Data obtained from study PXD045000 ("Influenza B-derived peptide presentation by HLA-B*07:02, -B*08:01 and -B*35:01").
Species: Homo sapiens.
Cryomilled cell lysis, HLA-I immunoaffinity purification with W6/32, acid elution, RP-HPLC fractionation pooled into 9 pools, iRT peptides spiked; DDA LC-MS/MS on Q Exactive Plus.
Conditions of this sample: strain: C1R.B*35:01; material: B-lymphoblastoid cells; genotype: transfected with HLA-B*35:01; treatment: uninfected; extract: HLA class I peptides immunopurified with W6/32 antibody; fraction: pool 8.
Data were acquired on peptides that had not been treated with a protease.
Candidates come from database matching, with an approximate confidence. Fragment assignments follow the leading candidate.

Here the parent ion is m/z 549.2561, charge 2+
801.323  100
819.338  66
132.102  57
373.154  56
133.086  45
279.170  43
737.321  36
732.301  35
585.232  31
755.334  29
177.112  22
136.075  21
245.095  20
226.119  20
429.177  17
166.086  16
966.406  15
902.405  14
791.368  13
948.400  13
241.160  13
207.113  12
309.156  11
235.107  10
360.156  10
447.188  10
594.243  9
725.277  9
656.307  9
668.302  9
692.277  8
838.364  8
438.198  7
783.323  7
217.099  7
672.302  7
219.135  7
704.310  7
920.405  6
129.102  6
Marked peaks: 132.102 -> y_1+ +L | 279.170 -> y_2+ +F | 245.095 -> b_2+ +M(ox)P | 373.154 -> b_3+ +Q | 585.232 -> b_5+ +PD | 732.301 -> b_6+ +F | 819.338 -> b_7+ +S | 966.406 -> b_8+ +F | 309.156 -> b_3-CH4SO+ | 668.302 -> b_6-CH4SO+ | 755.334 -> b_7-CH4SO+ | 801.323 -> b_7-H2O+ | 902.405 -> b_8-CH4SO+ | 948.400 -> b_8-H2O+ | 217.099 -> a_2+ | 704.310 -> a_6+ | 207.113 -> int(FS-CO) | 226.119 -> int(PQ) | 235.107 -> int(FS) | 360.156 -> int(PDF) | 438.198 -> int(PQPD) | 447.188 -> int(PDFS) | 672.302 -> int(PQPDFS)
Candidates, best first:
1. M(ox)PQPDFSFL, near certain
PTMs: oxidation on M1
Molecular formula: C51H72N10O15S
Calculated mass: 1096.4899 Da
Intensity explained: 70%
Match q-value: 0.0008
Measured neutral mass: 1096.498 Da
Residues whose order the peaks leave open: M1-P2, P4-D5